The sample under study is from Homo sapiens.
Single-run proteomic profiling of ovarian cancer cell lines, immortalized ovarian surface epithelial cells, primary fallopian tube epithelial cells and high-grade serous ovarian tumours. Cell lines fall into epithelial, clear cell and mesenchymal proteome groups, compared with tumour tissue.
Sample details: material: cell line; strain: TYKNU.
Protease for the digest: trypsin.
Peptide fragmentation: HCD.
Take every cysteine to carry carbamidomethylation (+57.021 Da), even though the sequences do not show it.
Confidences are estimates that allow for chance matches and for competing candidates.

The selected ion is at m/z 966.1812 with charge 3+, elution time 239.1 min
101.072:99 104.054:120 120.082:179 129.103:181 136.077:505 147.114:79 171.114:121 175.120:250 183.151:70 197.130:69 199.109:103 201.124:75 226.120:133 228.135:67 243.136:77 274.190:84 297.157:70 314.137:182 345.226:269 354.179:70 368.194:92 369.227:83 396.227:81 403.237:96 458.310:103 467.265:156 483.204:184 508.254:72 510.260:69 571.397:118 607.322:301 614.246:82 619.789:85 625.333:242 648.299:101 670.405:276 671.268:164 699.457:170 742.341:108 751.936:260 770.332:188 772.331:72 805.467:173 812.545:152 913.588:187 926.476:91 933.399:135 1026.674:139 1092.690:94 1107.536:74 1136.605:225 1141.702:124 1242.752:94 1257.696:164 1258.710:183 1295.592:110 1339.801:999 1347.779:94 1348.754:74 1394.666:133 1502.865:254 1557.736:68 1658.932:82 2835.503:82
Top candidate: VAGPAAGTPPCQMGVYPTDLTLQLLAVR
Estimated probability: 99%
PTMs: only the fixed ones
Formula: C128H210N34O38S2
Calculated mass: 2895.4987 Da
Matched intensity: 70%
Organism: Homo sapiens
Neutral mass: 2895.522 Da
Fragment assignments:
  101.07 Imm-Q
  104.05 Imm-M
  136.08 Imm-Y
  171.11 b2
  175.12 y1
  199.11 int. TP
  226.12 int. AGP
  228.14 b3
  274.19 y2
  297.16 int. AGPA
  314.14 int. PTD
  345.23 y3
  396.23 b5
  458.31 y4
  467.27 b6
  483.20 int. PPCQ
  571.40 y5
  607.32 b8-18
  614.25 int. PPCQM
  625.33 b8
  670.41 y12^2
  671.27 int. PPCQMG
  699.46 y6
  751.94 y13^2
  812.55 y7
  913.59 y8
  1026.67 y9
  1107.54 b12
  1136.61 y20^2
  1141.70 y10
  1242.75 y11
  1295.59 b14
  1339.80 y12
  1394.67 b15
  1502.87 y13
  1557.74 b16